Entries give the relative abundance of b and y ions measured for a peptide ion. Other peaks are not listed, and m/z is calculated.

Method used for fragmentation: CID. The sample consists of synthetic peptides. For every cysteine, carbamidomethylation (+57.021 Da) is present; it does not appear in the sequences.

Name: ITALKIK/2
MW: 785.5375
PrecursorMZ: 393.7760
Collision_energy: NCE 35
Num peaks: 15
147.113 2 y1
215.139 28 b2
251.192 1 y4++
260.197 3 y2
264.181 1 b5++
286.710 4 y5++
320.723 1 b6++
337.234 11 y6++
388.292 4 y3
399.260 1 b4
501.376 12 y4
527.355 2 b5
572.413 100 y5
640.439 5 b6
673.461 36 y6

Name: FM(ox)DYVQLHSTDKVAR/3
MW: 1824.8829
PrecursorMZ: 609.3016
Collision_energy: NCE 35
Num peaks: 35
173.116 1 y3++
175.119 1 y1
237.163 1 y4++
246.156 1 y2
295.111 5 b2
345.201 1 y6++
345.224 1 y3
388.717 1 y7++
410.138 3 b3
457.246 4 y8++
473.319 5 y4
513.788 4 y9++
525.739 2 b8++
569.255 5 b9++
573.201 4 b4
577.817 6 y10++
588.346 39 y5
627.352 10 y11++
672.270 1 b5
677.293 2 b11++
689.394 3 y6
708.883 17 y12++
766.397 100 y13++
776.426 4 y7
790.874 2 b13++
800.328 1 b6
826.393 1 b14++
839.914 13 y14++
913.412 3 b7
913.485 3 y8
1026.569 1 y9
1050.471 1 b8
1137.503 1 b9
1154.628 1 y10
1353.578 1 b11

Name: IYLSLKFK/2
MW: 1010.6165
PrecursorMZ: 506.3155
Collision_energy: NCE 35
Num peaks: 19
147.113 1 y1
268.184 1 y4++
277.155 31 b2
294.181 4 y2
311.700 1 y5++
359.729 1 b6++
368.242 6 y6++
390.239 5 b3
422.276 4 y3
433.263 1 b7++
449.773 19 y7++
477.271 3 b4
535.360 7 y4
590.355 3 b5
622.392 40 y5
718.450 5 b6
735.476 100 y6
865.518 5 b7
898.540 14 y7

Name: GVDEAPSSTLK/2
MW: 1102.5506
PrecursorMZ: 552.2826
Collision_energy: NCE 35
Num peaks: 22
157.097 1 b2
260.197 1 y2
268.158 1 y5++
272.124 7 b3
316.684 1 y6++
352.203 1 y7++
361.245 1 y3
401.167 11 b4
416.724 1 y8++
448.277 1 y4
472.204 45 b5
474.238 23 y9++
535.309 3 y5
569.257 1 b6
632.361 100 y6
656.289 1 b7
703.398 32 y7
743.321 1 b8
832.441 11 y8
844.368 1 b9
947.468 34 y9
957.452 3 b10

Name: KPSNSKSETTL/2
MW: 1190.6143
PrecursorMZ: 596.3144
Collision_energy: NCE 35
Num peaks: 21
226.155 22 b2
233.150 21 y2
313.187 2 b3
334.197 2 y3
383.203 8 y7++
427.230 9 b4
429.719 10 b8++
463.240 6 y4
480.243 30 b9++
514.262 16 b5
530.767 100 b10++
532.267 49 y10++
550.272 2 y5
642.357 22 b6
729.389 2 b7
765.399 9 y7
858.432 23 b8
879.442 10 y8
959.479 26 b9
966.474 39 y9
1063.527 47 y10

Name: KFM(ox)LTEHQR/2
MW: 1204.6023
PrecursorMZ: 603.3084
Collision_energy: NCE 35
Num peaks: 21
175.119 5 y1
276.171 9 b2
285.143 3 y4++
303.178 10 y2
392.209 4 y6++
423.206 3 b3
440.236 28 y3
452.223 5 b7++
465.727 17 y7++
516.253 20 b8++
536.290 32 b4
539.261 100 y8++
569.279 17 y4
637.338 8 b5
670.327 31 y5
766.380 16 b6
783.411 25 y6
903.439 6 b7
930.446 27 y7
1031.498 11 b8
1077.515 25 y8